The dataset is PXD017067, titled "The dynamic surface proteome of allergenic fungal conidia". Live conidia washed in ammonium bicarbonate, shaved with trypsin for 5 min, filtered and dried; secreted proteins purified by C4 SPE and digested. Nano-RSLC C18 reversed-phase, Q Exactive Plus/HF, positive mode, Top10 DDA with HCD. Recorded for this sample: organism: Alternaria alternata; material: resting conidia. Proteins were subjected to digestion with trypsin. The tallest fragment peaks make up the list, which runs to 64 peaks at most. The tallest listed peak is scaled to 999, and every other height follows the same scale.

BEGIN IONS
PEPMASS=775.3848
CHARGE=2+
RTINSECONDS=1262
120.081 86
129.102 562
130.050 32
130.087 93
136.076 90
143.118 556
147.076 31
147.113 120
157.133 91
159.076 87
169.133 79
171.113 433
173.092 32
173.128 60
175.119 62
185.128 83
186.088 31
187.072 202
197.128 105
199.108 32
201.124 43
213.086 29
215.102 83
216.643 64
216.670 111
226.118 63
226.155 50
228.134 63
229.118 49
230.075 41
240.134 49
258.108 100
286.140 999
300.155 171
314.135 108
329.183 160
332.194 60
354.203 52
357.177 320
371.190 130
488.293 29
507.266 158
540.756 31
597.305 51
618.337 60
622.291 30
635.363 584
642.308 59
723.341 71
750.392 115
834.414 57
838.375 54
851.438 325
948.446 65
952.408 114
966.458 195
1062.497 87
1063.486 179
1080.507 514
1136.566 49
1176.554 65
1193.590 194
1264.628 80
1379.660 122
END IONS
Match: AVDALNDTDFRGQK (confidence 0.99)
Modified residues: none
Chemical formula: C65H104N20O24
Cleavages seen: 11 of 13
Precursor neutral mass: 1548.755 Da
Termini: one end was not made by the enzyme
Fragment annotation:
| m/z | ion |
|---|---|
| 147.113 | y1 |
| 332.194 | y3 |
| 488.293 | y4 |
| 635.363 | y5 |
| 750.392 | y6 |
| 851.438 | y7 |
| 966.458 | y8 |
| 1080.507 | y9 |
| 540.756 | y9++ |
| 1193.590 | y10 |
| 597.305 | y10++ |
| 1264.628 | y11 |
| 1379.660 | y12 |
| 171.113 | b2 |
| 286.140 | b3 |
| 357.177 | b4 |
| 129.102 | y1-H2O |
| 130.087 | y1-NH3 |
| 618.337 | y5-NH3 |
| 834.414 | y7-NH3 |
| 948.446 | y8-H2O |
| 1062.497 | y9-H2O |
| 1063.486 | y9-NH3 |
| 1176.554 | y10-NH3 |
| 143.118 | a2 |
| 329.183 | a4 |
| 157.133 | internal-AL-CO |
| 159.076 | internal-DA-CO |
| 185.128 | internal-AL |
| 186.088 | internal-GQ |
| 187.072 | internal-DA |
| 215.102 | internal-VD |
| 228.134 | internal-LN |
| 230.075 | internal-ND |
| 300.155 | internal-DAL |
| 120.081 | immonium F |